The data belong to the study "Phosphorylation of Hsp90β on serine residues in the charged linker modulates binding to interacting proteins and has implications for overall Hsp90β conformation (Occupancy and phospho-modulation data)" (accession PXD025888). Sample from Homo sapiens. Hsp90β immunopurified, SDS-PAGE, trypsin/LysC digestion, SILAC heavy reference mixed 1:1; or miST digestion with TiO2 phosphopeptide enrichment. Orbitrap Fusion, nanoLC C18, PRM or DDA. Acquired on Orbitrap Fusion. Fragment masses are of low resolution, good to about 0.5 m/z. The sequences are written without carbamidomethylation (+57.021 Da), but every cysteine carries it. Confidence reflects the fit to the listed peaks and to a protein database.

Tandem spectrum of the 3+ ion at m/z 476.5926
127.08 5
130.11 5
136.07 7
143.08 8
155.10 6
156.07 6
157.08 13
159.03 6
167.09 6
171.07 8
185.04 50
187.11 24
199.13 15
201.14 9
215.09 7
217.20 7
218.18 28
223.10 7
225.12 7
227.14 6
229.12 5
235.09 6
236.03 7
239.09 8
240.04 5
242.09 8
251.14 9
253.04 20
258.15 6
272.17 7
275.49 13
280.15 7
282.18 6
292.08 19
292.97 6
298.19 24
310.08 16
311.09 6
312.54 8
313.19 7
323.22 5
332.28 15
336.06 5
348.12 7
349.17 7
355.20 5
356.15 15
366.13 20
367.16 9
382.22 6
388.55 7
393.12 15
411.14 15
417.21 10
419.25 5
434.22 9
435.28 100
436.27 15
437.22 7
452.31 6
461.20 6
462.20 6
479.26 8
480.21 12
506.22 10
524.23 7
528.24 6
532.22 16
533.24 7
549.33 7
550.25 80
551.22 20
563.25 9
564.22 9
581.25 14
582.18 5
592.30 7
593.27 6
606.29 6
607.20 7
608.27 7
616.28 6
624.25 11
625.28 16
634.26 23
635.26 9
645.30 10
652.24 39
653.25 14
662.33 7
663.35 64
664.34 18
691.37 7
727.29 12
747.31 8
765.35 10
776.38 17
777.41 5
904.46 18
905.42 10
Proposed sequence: GDHTLGALLDHLR[Label:13C(6)15N(4)] (confidence 99%)
Mods: a heavy SILAC label on R13; Chemical formula: C55[13C]6H100N16[15N]4O19; Explained intensity: 57%; Protein match: Transferrin receptor protein 2 (TFR2, Q9UP52); Protein positions: 737-749; Organism: Homo sapiens; Precursor neutral mass: 1426.756 Da
Fragment matches:
167.09: y1-H2O
185.04: y1
218.18: y3²⁺
280.15: y2-H2O
292.08: b3-H2O
298.19: y2
310.08: b3
332.28: y5²⁺
393.12: b4-H2O
411.14: b4
417.21: y3-H2O
435.28: y3
436.27: y3+i
506.22: b5-H2O
524.23: b5
532.22: y4-H2O
550.25: y4
551.22: y4+i
563.25: b6-H2O
581.25: b6
582.18: b6+i
634.26: b7-H2O
635.26: b7-H2O+i
645.30: y5-H2O
652.24: b7
653.25: b7+i
663.35: y5
664.34: y5+i
747.31: b8-H2O
765.35: b8
776.38: y6
777.41: y6+i
904.46: y8
905.42: y8+i